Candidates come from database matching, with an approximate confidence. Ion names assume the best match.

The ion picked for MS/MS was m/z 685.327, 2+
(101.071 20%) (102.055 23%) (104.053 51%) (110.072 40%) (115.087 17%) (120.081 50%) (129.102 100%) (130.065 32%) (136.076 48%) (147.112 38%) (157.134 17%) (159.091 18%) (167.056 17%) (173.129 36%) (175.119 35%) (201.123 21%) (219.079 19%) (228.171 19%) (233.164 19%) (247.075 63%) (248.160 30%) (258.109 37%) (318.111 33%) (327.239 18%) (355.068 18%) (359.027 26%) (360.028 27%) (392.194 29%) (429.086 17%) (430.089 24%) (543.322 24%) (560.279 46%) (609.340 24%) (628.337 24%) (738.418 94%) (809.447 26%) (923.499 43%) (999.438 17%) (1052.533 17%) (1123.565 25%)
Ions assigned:
129.10	y1-H2O+
738.42	y6+
247.08	b2+
104.05	immonium M
120.08	immonium F
923.50	y8+
147.11	y1+
318.11	b3+
248.16	y2+
392.19	int PFF
809.45	y7+
1123.57	y10+
102.06	immonium E
219.08	a2+
1052.53	y9+
Assignment: MDAENAPFFVTK (prob. 0.99)
Monoisotopic mass: 1368.6384 Da
Share of listed intensity explained: 50%
Bonds covered: 7 of 11
From protein: Thioredoxin domain-containing protein PLP3B (PLP3B, Q8LCV1)
Protein's organism: Arabidopsis thaliana
Neutral mass: 1368.639 Da

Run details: The sample material stems from Arabidopsis thaliana. Sample details: material: seedlings; time: 8 days growth, 6 h biotin labelling; medium: liquid medium; extract: streptavidin-purified biotinylated proteins, on-bead trypsin digest. The peptides result from digestion with trypsin. Note that the instrument was Q Exactive Plus.